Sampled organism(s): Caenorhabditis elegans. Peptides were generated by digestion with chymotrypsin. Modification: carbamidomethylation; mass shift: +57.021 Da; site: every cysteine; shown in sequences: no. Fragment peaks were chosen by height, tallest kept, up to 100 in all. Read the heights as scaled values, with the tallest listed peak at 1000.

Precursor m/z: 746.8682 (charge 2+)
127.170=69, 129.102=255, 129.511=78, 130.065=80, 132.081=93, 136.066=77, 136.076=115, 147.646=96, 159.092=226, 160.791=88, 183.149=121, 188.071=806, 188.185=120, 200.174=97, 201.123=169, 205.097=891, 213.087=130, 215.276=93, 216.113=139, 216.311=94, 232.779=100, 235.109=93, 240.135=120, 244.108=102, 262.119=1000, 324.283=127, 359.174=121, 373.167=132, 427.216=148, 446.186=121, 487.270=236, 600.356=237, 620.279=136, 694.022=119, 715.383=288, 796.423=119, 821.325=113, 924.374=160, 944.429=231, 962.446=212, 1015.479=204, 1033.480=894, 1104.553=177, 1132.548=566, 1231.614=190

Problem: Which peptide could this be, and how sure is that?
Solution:
- KMQVIDCSAVVGW 0.99

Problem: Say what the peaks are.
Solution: 159.09: imm. W | 205.10: y1+ | 244.11: y2-H2O+ | 262.12: y2+ | 359.17: int(MQV) | 487.27: b4+ | 600.36: b5+ | 715.38: b6+ | 944.43: b8-H2O+ | 962.45: b8+ | 1015.48: b9-H2O+ | 1033.48: b9+ | 1104.55: a10+ | 1132.55: b10+ | 1231.61: b11+

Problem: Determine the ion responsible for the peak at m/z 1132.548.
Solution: It is b10+ at m/z 1132.548: the first 10 residues (KMQVIDCSAV), charge 1+.